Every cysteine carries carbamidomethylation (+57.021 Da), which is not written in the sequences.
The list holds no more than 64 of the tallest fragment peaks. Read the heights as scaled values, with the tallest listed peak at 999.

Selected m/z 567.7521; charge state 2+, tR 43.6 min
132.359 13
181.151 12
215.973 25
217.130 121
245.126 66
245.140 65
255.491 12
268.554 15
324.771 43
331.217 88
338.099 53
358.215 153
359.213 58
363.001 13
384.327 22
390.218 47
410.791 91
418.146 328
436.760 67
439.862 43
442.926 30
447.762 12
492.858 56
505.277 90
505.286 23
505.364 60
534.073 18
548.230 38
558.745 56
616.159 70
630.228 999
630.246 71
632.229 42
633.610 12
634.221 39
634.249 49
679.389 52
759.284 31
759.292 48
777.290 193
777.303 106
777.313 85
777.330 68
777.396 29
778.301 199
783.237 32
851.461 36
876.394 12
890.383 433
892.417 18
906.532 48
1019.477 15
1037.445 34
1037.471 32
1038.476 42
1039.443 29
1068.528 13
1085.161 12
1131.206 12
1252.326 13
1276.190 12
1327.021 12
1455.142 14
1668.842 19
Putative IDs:
1. PFLFPDY(+79.97)R, 98%
Modifications: phosphorylation on Y7
Molecular formula: C53H72N11O15P
Calculated mass: 1133.4947 Da
Protein match: Zinc finger protein 629 (ZNF629, Q9UEG4)
Location: 689-696
Protein's organism: Homo sapiens
Precursor neutral mass: 1133.490 Da
Order not shown by the fragments: P5-D6, Y7-R8
Identified fragments:
y4 630.228
y6 890.383
y2 418.146
y5 777.290
b3 358.215
a2 217.130
b4 505.277
b2 245.126
prec-H2O^2+ 558.745
y7 1037.445
y5-H2O 759.284

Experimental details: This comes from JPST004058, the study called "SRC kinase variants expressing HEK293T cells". The sample under study is from Homo sapiens. Recorded for this sample: strain: HEK293T; material: cell lysate; extract: TiO2 phosphopeptide enrichment. Proteolytic enzyme: trypsin.